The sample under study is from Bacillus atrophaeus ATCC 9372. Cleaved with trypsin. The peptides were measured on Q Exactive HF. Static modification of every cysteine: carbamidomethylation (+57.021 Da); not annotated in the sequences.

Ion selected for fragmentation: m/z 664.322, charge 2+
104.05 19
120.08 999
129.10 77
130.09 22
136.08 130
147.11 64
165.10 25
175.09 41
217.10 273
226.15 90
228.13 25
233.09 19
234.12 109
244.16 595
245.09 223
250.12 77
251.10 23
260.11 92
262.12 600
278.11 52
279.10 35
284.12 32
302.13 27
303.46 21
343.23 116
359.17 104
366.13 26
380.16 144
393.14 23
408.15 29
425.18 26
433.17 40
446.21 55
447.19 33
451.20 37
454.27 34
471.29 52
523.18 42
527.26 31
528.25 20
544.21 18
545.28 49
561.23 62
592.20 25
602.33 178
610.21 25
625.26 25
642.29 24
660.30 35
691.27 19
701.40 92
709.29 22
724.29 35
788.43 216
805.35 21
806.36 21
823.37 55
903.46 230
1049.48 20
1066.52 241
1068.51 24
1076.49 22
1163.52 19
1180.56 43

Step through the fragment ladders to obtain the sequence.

From precursor m/z 664.322 and charge 2+, the neutral mass comes to 1326.629 Da.

For the y series, read from the C-terminus and start from water plus a proton (19.018):
y1 147.11: +128.09 = K
y2 244.16: +97.05 = P
y3 343.23: +99.07 = V
y4 471.29: +128.06 = Q
y5 602.33: +131.04 = M
y6 701.40: +99.07 = V
y7 788.43: +87.03 = S
y8 903.46: +115.03 = D
y9 1066.52: +163.06 = Y
y10 1180.56: +114.04 = N
Delta (MH+ - last y): 147.08 = F

With a proton (1.007) as the starting point, the b ladder from the N-terminus reads:
b2 262.12: +261.11 = a gap consistent with F + N
b3 425.18: +163.06 = Y

Assigned peptide FNYDSVMQVPK, theoretical mass 1326.628 Da.

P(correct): 99%
Identified fragments: immonium M at 104.05; immonium F at 120.08; y1-H2O at 129.10; y1-NH3 at 130.09; immonium Y at 136.08; y1 at 147.11; y2-H2O at 226.15; internal-QV at 228.13; a2 at 234.12; y2 at 244.16; b2-NH3 at 245.09; internal-NY-CO at 250.12; internal-YD-CO at 251.10; internal-MQ at 260.11; b2 at 262.12; internal-NY at 278.11; internal-YD at 279.10; internal-DSV-H2O at 284.12; internal-DSV at 302.13; y3 at 343.23; internal-VMQ at 359.17; internal-YDS at 366.13; internal-NYD at 393.14; b3-NH3 at 408.15; b3 at 425.18; internal-DSVM at 433.17; internal-SVMQ at 446.21; y4-NH3 at 454.27; y4 at 471.29; b4-NH3 at 523.18; y5 at 602.33; b5-NH3 at 610.21; y6 at 701.40; b6-NH3 at 709.29; y7 at 788.43; y8 at 903.46; y9 at 1066.52; b10-H2O at 1163.52; y10 at 1180.56